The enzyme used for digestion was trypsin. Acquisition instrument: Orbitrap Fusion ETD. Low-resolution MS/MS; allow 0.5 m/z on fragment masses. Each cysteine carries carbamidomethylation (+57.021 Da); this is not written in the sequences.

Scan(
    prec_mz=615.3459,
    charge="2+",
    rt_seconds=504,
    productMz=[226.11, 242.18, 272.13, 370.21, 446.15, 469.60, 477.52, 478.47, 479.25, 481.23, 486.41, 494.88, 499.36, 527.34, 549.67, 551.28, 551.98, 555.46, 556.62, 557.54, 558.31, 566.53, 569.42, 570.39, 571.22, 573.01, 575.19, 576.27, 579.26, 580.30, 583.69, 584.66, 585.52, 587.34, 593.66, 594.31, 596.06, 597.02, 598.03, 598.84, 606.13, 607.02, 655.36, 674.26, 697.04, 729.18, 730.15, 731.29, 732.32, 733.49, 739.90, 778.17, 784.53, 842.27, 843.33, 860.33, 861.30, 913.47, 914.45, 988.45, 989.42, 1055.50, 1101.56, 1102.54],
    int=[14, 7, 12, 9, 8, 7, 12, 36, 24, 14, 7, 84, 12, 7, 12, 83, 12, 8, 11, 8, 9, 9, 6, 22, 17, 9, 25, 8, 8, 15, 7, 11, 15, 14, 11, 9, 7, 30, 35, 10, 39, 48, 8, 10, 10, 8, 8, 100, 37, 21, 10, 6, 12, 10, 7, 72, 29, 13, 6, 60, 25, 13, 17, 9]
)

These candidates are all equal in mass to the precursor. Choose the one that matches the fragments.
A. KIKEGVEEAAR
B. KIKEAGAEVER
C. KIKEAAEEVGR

Candidate A.

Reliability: 0.99
What each peak is:
mz,ion
242.18,b2
370.21,b3
446.15,y4
481.23,b4-H2O
494.88,y9 2+
499.36,b4
551.28,y10 2+
575.19,y5
576.27,y5 M+1
606.13,precursor-H2O 2+
655.36,b6
674.26,y6
731.29,y7
732.32,y7 M+1
784.53,b7
860.33,y8
861.30,y8 M+1
913.47,b8
914.45,b8 M+1
988.45,y9
989.42,y9 M+1
1055.50,b10
1101.56,y10
1102.54,y10 M+1